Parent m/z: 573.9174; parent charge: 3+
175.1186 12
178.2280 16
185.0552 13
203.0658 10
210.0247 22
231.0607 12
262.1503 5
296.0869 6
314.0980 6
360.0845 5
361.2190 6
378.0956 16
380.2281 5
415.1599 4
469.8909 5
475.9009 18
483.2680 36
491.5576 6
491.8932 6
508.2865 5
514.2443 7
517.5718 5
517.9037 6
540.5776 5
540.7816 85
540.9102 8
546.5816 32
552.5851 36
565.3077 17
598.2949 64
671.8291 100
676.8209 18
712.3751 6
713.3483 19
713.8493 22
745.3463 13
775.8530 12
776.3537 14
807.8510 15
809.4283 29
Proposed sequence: DDM[+15.9949]FDDRPFGFVSR - very high
Chemical formula: C75H106N20O25S
Calculated monoisotopic mass: 1718.7359 Da
Precursor mass error: -3.2 ppm
Neutral mass: 1718.730 Da
Interpreted peaks: y1 175.1186; y2 262.1503; y3 361.2190; y4 508.2865; y5 565.3077; y6 712.3751; y7 809.4283; y8^2+ 483.2680; y9^2+ 540.7816; y10^2+ 598.2949; y11^2+ 671.8291; y12^2+ 745.3463; b2 231.0607; b3 378.0956; y12-CH4SO^2+ 713.3483; b3-CH4SO 314.0980; b3-H2O 360.0845; a2 203.0658; p-CH4SO^3+ 552.5851; y12-CH4SO^2+ isotope 713.8493

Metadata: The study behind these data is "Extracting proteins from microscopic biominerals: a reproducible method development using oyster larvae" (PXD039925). Species sampled: Magallana hongkongensis. Conditions of this sample: material: larval shell; time: larva. Digested with trypsin. MS instrument: Orbitrap Fusion Lumos | fragmentation: HCD.